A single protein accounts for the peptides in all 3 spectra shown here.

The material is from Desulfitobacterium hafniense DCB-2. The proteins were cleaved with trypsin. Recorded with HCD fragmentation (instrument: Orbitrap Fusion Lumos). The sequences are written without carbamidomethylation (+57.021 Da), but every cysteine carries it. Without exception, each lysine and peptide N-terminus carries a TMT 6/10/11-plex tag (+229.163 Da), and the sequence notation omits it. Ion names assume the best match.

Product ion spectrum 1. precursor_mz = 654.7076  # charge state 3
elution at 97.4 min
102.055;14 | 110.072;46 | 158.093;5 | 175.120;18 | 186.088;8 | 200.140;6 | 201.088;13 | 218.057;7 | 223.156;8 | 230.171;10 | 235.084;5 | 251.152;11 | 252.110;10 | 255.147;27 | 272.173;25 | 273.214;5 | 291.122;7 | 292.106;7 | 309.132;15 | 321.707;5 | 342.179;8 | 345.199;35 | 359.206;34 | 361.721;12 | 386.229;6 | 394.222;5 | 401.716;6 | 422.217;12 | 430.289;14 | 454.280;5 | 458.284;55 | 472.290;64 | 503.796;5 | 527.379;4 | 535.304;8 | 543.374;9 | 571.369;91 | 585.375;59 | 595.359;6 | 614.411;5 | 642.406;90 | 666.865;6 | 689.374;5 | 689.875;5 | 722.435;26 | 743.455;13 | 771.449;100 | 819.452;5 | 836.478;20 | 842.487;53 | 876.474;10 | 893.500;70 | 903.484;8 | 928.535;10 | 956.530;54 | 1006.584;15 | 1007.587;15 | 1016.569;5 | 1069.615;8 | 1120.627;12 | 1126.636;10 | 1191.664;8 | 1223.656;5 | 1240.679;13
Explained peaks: 175.12 [y1], 272.17 [y2], 359.21 [y3], 472.29 [y4], 585.38 [y5], 722.44 [y6], 361.72 [y6^2+], 836.48 [y7], 893.50 [y8], 1006.58 [y9], 503.80 [y9^2+], 1120.63 [y10], 1191.66 [y11], 345.20 [b1], 458.28 [b2], 571.37 [b3], 642.41 [b4], 771.45 [b5], 842.49 [b6], 956.53 [b7], 1069.62 [b8], 1126.64 [b9], 1240.68 [b10], 689.37 [b11^2+], 158.09 [y1-17], 255.15 [y2-17], 342.18 [y3-17], 454.28 [y4-18], 819.45 [y7-17], 876.47 [y8-17], 1223.66 [b10-17], 430.29 [a2], 543.37 [a3], 614.41 [a4], 743.46 [a5], 928.54 [a7], 186.09 [AN internal], 201.09 [AE internal], 223.16 [HL-28 internal], 251.15 [HL internal], 252.11 [NH internal], 309.13 [GNH internal], 422.22 [LGNH internal], 102.06 [immonium E], 110.07 [immonium H], 230.17 [intact tag], 689.88 [b11^2+ isotope], 1007.59 [y9 isotope]
Match: DLLAEANLGNHLLSPR
Match probability: 0.99

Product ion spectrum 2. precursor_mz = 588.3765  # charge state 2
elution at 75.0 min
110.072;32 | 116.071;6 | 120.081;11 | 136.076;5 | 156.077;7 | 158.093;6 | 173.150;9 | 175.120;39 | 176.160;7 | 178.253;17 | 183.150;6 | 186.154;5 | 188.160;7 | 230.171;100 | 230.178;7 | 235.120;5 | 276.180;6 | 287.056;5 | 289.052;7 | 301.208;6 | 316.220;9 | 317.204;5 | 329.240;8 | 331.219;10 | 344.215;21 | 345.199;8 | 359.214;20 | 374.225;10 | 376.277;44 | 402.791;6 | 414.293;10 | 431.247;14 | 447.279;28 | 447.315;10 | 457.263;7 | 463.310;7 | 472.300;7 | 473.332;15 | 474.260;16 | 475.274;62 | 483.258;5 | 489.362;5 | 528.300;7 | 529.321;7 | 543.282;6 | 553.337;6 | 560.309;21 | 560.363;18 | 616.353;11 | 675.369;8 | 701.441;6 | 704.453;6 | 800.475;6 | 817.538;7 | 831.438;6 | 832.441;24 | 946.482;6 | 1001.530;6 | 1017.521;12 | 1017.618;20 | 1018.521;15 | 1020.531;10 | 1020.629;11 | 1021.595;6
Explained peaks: 376.28 [y1], 447.32 [y2], 704.45 [y5], 817.54 [y6], 359.21 [b1], 472.30 [b2], 529.32 [b3], 616.35 [b4], 800.48 [b6], 344.22 [y5-17^2+], 331.22 [a1], 230.17 [intact tag]
Match: ELGSIAK
Match probability: 0.99

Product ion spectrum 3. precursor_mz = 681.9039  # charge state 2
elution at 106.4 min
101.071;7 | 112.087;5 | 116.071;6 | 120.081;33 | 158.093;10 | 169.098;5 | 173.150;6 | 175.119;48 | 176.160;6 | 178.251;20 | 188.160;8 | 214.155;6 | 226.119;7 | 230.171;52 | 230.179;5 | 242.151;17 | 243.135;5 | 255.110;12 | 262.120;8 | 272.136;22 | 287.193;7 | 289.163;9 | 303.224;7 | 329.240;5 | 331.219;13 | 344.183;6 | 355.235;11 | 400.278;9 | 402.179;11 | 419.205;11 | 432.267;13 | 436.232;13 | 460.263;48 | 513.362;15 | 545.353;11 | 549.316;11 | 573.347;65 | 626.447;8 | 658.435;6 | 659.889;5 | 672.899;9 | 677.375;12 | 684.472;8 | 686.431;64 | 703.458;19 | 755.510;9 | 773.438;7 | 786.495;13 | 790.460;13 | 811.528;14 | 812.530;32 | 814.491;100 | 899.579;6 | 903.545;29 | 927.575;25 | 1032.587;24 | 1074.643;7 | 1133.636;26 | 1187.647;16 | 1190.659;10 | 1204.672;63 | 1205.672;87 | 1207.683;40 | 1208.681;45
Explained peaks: 175.12 [y1], 289.16 [y2], 436.23 [y3], 549.32 [y4], 677.38 [y5], 790.46 [y6], 903.55 [y7], 1032.59 [y8], 331.22 [b1], 460.26 [b2], 573.35 [b3], 686.43 [b4], 814.49 [b5], 927.58 [b6], 1074.64 [b7], 158.09 [y1-17], 272.14 [y2-17], 419.21 [y3-17], 773.44 [y6-17], 303.22 [a1], 432.27 [a2], 545.35 [a3], 658.44 [a4], 786.50 [a5], 899.58 [a6], 672.90 [precursor-18^2+], 214.16 [LQ-28 internal], 242.15 [LQ internal], 243.14 [EL internal], 262.12 [FN internal], 355.24 [LLQ internal], 101.07 [immonium Q], 112.09 [immonium R-17], 120.08 [immonium F], 230.17 [intact tag]
Match: TELLQIFNR
Match probability: 0.99

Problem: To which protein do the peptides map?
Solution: Peptidase U32 (Dhaf_0229, B8G0M8).

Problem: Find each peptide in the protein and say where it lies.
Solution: DLLAEANLGNHLLSPR (217-232), TELLQIFNR (296-304), ELGSIAK (798-804).

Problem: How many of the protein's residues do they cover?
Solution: Residues covered: 32; residues in the protein: 872; coverage: 4%.